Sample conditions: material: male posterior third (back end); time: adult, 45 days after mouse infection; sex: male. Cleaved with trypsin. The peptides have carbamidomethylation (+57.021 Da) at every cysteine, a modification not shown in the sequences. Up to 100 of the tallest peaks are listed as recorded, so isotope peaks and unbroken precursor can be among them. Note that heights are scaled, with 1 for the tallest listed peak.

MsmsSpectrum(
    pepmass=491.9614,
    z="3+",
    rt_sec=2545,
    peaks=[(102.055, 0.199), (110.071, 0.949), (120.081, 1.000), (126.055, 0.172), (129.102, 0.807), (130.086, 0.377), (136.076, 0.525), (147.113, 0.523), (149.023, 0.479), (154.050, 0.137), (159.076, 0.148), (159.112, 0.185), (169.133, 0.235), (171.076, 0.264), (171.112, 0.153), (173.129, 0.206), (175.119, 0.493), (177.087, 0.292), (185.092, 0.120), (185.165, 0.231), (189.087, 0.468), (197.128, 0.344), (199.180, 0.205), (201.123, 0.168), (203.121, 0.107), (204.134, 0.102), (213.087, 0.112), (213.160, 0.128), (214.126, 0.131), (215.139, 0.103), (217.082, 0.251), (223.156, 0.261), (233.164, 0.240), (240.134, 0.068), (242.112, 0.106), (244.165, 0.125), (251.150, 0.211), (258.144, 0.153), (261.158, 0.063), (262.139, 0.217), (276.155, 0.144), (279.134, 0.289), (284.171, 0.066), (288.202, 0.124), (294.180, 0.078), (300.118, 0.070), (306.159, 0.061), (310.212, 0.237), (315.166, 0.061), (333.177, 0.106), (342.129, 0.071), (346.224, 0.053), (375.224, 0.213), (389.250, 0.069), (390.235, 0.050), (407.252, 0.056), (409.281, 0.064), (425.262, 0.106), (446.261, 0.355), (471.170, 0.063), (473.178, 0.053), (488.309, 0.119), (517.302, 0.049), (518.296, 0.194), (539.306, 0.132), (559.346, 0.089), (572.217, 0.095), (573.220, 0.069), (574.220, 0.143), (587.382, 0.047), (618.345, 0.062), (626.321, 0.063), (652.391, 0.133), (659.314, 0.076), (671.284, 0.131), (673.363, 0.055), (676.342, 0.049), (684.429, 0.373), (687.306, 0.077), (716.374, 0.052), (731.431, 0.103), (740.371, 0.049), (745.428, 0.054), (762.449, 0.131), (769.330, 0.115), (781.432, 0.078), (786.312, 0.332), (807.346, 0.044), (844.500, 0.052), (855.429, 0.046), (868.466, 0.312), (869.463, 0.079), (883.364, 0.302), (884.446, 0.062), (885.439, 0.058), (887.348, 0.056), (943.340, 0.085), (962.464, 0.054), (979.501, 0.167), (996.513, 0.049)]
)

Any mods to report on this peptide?
No modification to report.

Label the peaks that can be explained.
y(1) +K at 147.113, y(2) +E at 276.155, y(3) +V at 375.224, y(4) +I at 488.309, y(5) +V at 587.382, y(6) +P at 684.429, b(2)++ +KK at 129.102, y(1)-NH3 at 130.086, y(2)-H2O at 258.144, b(6)-H2O at 673.363, E immonium at 102.055, Y immonium at 136.076

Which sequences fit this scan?
KKYPSSVPVIVEK 0.99

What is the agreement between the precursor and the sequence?
With a calculated m/z of 491.9607, the error comes to +1.4 ppm.

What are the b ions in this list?
b2.

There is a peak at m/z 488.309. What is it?
mz=488.309; ion=y(4); description=the last 4 residues (IVEK), charge 1+